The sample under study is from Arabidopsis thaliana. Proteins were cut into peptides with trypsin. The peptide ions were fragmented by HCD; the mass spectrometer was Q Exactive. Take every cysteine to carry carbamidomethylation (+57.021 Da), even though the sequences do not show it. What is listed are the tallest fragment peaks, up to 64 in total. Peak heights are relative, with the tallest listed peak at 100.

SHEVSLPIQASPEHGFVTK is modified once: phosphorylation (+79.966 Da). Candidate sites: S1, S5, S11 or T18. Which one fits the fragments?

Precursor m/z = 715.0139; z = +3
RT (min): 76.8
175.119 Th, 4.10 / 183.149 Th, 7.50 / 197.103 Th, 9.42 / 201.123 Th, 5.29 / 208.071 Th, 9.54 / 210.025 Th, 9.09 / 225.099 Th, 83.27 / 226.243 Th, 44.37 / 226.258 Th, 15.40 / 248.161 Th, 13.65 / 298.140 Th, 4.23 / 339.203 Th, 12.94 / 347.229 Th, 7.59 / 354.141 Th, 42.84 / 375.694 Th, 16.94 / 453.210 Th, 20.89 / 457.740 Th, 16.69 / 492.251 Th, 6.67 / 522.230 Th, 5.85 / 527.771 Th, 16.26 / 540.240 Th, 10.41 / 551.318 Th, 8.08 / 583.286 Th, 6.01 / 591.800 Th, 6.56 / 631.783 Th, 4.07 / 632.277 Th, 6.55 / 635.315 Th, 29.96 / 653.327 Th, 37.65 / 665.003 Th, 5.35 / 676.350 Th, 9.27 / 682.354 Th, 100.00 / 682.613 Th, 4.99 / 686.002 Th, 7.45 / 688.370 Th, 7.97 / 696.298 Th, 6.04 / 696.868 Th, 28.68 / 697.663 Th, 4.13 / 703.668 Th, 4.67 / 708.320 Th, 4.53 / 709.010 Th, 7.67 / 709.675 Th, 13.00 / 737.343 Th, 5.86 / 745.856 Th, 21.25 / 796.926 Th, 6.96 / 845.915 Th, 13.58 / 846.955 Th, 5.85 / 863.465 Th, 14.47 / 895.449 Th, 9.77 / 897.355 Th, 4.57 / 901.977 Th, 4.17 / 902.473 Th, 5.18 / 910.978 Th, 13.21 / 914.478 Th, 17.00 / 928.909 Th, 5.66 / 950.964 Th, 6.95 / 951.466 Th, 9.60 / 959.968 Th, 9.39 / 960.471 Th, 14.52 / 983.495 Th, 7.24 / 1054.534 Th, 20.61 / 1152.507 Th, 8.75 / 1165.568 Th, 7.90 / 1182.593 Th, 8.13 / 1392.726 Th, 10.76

Modified at S11: SHEVSLPIQAS(ph)PEHGFVTK. Ion evidence (b7(2+) at 375.694, b6 at 653.327 and y13(2+) at 745.856) fits S11, not S5. The evidence from y2 at 248.161, y8(2+) at 457.740 and y8 at 914.478 fits S11 and not T18. Ion(s) b2 at 225.099, b3 at 354.141 and b6 at 653.327: match for S11, no match for S1.

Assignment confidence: 99%
Identified fragments: 197.103 -> a2 | 201.123 -> int(SL) | 225.099 -> b2 | 248.161 -> y2 | 339.203 -> int(PIQ) | 347.229 -> y3 | 354.141 -> b3 | 375.694 -> b7(2+) | 453.210 -> b4 | 457.740 -> y8(2+) | 492.251 -> y9-98(2+) | 522.230 -> b5-18 | 527.771 -> y10-98(2+) | 540.240 -> b5 | 551.318 -> y5 | 591.800 -> y11-98(2+) | 631.783 -> y11-18(2+) | 632.277 -> y11-17(2+) | 635.315 -> b6-18 | 653.327 -> b6 | 682.354 -> precursor-98(3+) | 686.002 -> y18(3+) | 688.370 -> y6 | 696.868 -> y13-98(2+) | 709.010 -> precursor-18(3+) | 737.343 -> y13-17(2+) | 745.856 -> y13(2+) | 796.926 -> y15-98(2+) | 845.915 -> y15(2+) | 863.465 -> b8 | 895.449 -> y16(2+) | 910.978 -> y17-98(2+) | 914.478 -> y8 | 950.964 -> y17-18(2+) | 951.466 -> y17-17(2+) | 959.968 -> y17(2+) | 960.471 -> y17(2+) iso1 | 983.495 -> y9-98 | 1054.534 -> y10-98 | 1152.507 -> y10 | 1182.593 -> y11-98 | 1392.726 -> y13-98